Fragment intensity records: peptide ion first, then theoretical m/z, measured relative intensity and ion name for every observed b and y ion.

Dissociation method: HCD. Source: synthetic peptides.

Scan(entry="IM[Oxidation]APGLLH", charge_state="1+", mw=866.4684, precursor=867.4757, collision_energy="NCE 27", mz_values=[156.08,261.13,269.16,332.16,382.24,486.24,536.32,599.32,607.36,712.41,754.39], intensity_values=[130,60,140,100,30,60,999,360,390,420,40], ion=["y1","b2","y2","b3","y3","b5","y5","b6","y6","b7","y7"])

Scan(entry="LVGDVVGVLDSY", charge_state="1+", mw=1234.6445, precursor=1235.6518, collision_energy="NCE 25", mz_values=[269.11,270.18,384.14,385.21,484.28,497.22,583.34,596.29,640.37,653.31,739.43,752.38,851.45,852.52,966.48,967.55,1023.50,1054.58], intensity_values=[20,40,40,190,400,70,450,30,659,310,999,380,50,460,10,410,110,270], ion=["y2","b3","y3","b4","b5","y4","b6","y5","b7","y6","b8","y7","y8","b9","y9","b10","y10","b11"])

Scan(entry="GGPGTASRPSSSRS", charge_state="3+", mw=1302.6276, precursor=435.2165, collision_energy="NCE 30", mz_values=[115.05,212.10,269.12,388.70,391.20,432.22,467.74,518.26,546.77,595.30,620.30], intensity_values=[30,20,20,10,350,90,250,300,999,150,60], ion=["b2","b3","b4","y7^2","b9^2","y8^2","y9^2","y10^2","y11^2","y12^2","y6"])

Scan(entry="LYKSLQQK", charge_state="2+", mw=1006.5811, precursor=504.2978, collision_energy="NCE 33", mz_values=[147.11,275.17,277.15,366.22,403.23,405.25,447.76,492.28,516.31,603.35,605.37,731.44,733.42,861.48,894.50], intensity_values=[160,100,120,340,80,30,360,50,130,889,30,999,50,30,320], ion=["y1","y2","b2","y6^2","y3","b3","y7^2","b4","y4","y5","b5","y6","b6","b7","y7"])

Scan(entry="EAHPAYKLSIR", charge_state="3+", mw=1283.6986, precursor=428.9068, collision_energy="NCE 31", mz_values=[175.12,201.09,244.66,288.20,308.71,338.15,375.24,390.24,425.76,435.20,474.29,488.32,506.24,542.82,616.41,669.30,779.48,797.39,850.51,947.57], intensity_values=[160,20,60,90,80,250,919,50,90,20,889,999,140,80,210,90,170,30,110,70], ion=["y1","b2","y4^2","y2","y5^2","b3","y3","y6^2","y7^2","b4","y8^2","y4","b5","y9^2","y5","b6","y6","b7","y7","y8"])

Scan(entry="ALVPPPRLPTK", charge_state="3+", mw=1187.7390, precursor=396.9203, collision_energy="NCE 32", mz_values=[147.11,185.13,284.20,345.21,356.23,404.76,453.28,458.30,502.82,614.40,711.45,808.50,905.56], intensity_values=[60,599,30,30,80,999,709,10,10,30,549,839,50], ion=["y1","b2","b3","y3","y6^2","y7^2","y8^2","y4","y9^2","y5","y6","y7","y8"])

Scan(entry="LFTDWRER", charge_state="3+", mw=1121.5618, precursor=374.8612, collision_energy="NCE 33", mz_values=[175.12,230.63,261.16,304.16,323.67,381.19,431.71,505.25,646.34], intensity_values=[320,30,30,60,999,60,230,260,10], ion=["y1","y3^2","b2","y2","y4^2","y5^2","y6^2","y7^2","y4"])

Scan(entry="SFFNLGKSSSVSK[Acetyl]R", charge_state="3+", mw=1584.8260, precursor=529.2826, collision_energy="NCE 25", mz_values=[235.11,345.22,382.18,432.26,460.76,489.27,496.22,531.32,545.81,602.84,609.30,618.36,676.37,705.39,749.90,792.42,977.54,1055.52], intensity_values=[140,10,20,100,10,180,10,50,110,290,20,60,999,30,20,50,10,10], ion=["b2","y2","b3","y3","y8^2","y9^2","b4","y4","y10^2","y11^2","b5","y5","y12^2","y6","y13^2","y7","y9","b10"])

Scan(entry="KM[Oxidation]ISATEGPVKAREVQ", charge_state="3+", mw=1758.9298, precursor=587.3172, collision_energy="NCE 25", mz_values=[147.08,195.11,246.14,276.14,365.71,389.22,417.70,463.77,492.29,531.29,547.29,556.81,602.33,607.33,642.85,686.36,730.42,742.91,777.38,807.44,816.42,834.40,926.54,983.56,1030.52], intensity_values=[475,33,16,115,49,49,33,147,966,49,33,49,197,98,65,328,131,672,262,246,999,98,33,49,49], ion=["y1","b3^2","y2","b2","y6^2","b3","b8^2","y8^2","y9^2","y4","b5","y10^2","y5","y11^2","y12^2","y13^2","y6","y14^2","b7","b15^2","y15^2","b8","y8","y9","b10"])

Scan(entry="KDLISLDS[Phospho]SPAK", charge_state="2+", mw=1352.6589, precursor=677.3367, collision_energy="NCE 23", mz_values=[147.11,244.13,315.20,357.21,402.23,470.30,555.78,569.23,670.41,785.44,797.34,884.38,997.46,1110.54,1207.56,1225.57], intensity_values=[190,190,190,190,290,579,80,140,130,240,120,999,280,260,120,380], ion=["y1","b2","y3","b3","y4","b4","y10^2","y5","b6","b7","y7","y8","y9","y10","b11","y11"])

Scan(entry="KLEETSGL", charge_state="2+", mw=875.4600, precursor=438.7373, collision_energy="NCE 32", mz_values=[132.10,189.12,242.19,276.16,371.23,377.20,500.27,601.32,688.35,745.37], intensity_values=[999,779,70,110,140,20,140,90,90,300], ion=["y1","y2","b2","y3","b3","y4","b4","b5","b6","b7"])

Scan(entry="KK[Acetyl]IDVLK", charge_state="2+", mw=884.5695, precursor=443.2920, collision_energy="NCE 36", mz_values=[147.11,260.20,264.16,299.21,359.27,412.29,474.29,527.32,587.38,626.39,739.47,757.48], intensity_values=[999,460,70,200,150,180,90,440,120,390,60,150], ion=["y1","y2","b4^2","b2","y3","b3","y4","b4","y5","b5","b6","y6"])